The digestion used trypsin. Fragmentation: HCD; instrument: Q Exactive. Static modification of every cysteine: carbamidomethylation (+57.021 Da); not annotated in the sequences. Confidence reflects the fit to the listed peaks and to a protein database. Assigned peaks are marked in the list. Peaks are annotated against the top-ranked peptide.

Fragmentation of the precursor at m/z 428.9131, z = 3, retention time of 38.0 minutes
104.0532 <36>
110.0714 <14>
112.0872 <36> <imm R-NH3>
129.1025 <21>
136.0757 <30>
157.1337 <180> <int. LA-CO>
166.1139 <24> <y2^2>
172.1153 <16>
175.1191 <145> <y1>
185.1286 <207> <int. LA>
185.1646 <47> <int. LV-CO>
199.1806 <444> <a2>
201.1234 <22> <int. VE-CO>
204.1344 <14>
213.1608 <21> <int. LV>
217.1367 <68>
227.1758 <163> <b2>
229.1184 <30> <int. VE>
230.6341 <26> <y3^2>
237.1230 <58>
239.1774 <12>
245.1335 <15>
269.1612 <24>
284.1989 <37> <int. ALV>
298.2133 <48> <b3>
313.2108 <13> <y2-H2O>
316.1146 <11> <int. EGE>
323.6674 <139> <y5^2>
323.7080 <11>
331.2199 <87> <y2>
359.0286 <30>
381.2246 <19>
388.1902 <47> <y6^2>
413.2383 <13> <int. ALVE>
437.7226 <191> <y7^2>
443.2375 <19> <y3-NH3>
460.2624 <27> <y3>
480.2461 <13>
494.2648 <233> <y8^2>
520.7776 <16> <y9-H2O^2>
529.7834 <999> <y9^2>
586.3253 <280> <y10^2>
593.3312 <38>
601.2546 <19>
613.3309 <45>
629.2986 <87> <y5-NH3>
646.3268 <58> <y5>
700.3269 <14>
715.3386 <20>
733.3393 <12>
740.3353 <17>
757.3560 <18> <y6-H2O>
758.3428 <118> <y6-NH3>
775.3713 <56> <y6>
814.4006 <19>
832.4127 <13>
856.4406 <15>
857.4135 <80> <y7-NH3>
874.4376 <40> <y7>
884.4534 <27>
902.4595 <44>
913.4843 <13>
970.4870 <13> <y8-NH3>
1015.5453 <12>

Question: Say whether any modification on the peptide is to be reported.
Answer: No, there is none to report.

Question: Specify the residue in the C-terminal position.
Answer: Arginine, R.

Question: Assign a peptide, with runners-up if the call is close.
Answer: LLALVEGEERR - confident, 99%

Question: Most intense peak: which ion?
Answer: m/z 529.7834 corresponds to y9^2, i.e. the last 9 residues (ALVEGEERR), charge 2+.

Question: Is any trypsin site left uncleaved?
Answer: The chain stayed uncut after R10, which makes 1.